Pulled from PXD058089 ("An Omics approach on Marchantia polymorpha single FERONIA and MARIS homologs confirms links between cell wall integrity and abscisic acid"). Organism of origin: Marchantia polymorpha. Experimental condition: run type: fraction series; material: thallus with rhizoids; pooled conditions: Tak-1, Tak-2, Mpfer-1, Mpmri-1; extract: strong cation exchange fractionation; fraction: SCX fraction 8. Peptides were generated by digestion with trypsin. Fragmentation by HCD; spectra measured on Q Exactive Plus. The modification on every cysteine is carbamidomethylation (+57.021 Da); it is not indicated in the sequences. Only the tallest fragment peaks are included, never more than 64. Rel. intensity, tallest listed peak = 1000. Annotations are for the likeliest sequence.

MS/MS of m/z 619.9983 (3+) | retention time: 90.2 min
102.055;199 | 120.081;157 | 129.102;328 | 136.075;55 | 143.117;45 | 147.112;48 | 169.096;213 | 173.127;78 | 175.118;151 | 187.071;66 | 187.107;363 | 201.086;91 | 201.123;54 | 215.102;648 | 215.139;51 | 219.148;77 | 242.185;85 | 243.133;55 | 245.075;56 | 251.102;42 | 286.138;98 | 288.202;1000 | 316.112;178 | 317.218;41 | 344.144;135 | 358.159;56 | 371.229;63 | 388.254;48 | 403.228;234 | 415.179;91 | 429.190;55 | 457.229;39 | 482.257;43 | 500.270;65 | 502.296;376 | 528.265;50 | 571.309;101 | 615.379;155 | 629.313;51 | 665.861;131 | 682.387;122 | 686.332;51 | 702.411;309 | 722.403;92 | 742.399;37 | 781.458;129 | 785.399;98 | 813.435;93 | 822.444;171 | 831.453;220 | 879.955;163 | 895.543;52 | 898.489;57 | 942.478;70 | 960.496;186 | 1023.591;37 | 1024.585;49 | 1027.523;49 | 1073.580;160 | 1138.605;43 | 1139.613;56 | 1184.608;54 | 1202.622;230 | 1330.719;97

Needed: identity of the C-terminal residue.
Arginine (R)

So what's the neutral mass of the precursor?
From (m/z − 1.00728) × 3 we get 1856.973 Da.

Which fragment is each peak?
175.118: y(1) +R | 288.202: y(2) +L | 403.228: y(3) +D | 502.296: y(4) +V | 615.379: y(5) +L | 702.411: y(6) +S | 831.453: y(7) +E | 960.496: y(8) +E | 1073.580: y(9) +I | 1202.622: y(10) +E | 1330.719: y(11) +K | 665.861: y(11)^2 | 722.403: y(12)^2 +I | 822.444: y(14)^2 +AE | 879.955: y(15)^2 +D | 215.102: b(2) +VD | 286.138: b(3) +A | 415.179: b(4) +E | 528.265: b(5) +I | 785.399: b(7) +KE | 898.489: b(8) +I | 1027.523: b(9) +E | 813.435: y(7)-18 | 942.478: y(8)-18 | 1184.608: y(10)-18 | 187.107: a(2) | 500.270: a(5) | 173.127: internal SL-28 | 187.071: internal DA | 201.086: internal AE | 201.123: internal SL | 215.139: internal EI-28 | 242.185: internal IK | 243.133: internal EI | 316.112: internal DAE | 371.229: internal EIK | 102.055: Imm-E

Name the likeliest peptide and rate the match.
VDAEIKEIEESLVDLR - confident